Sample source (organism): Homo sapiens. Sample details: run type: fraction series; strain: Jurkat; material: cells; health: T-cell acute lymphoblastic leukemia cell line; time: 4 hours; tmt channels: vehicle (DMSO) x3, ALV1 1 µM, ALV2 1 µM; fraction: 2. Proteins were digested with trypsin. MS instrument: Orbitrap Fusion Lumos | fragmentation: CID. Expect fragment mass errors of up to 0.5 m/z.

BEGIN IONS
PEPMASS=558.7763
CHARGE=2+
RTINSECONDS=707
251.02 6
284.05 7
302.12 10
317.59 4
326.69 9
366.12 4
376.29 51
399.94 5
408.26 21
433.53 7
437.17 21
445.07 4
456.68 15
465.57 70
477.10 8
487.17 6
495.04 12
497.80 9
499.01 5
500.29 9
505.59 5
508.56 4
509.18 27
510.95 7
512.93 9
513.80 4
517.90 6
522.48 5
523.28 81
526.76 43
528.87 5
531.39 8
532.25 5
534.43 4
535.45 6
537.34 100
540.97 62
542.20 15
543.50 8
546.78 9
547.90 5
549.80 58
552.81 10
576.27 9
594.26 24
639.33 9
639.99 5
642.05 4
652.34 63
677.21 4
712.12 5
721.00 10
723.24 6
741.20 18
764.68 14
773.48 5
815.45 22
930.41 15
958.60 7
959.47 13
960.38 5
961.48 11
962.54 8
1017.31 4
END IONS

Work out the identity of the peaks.
* 284.05 = b3-H2O
* 302.12 = b3
* 376.29 = y1
* 408.26 = y4^2+
* 437.17 = a4
* 456.68 = y5-H2O^2+
* 465.57 = y5^2+
* 509.18 = y6^2+
* 523.28 = y2
* 549.80 = precursor-H2O^2+
* 576.27 = b5-H2O
* 594.26 = b5
* 652.34 = y3
* 723.24 = b6-H2O
* 741.20 = b6
* 815.45 = y4
* 930.41 = y5

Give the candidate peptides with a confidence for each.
{"VSDYEM[Oxidation]K[TMT6plex]": "confident"}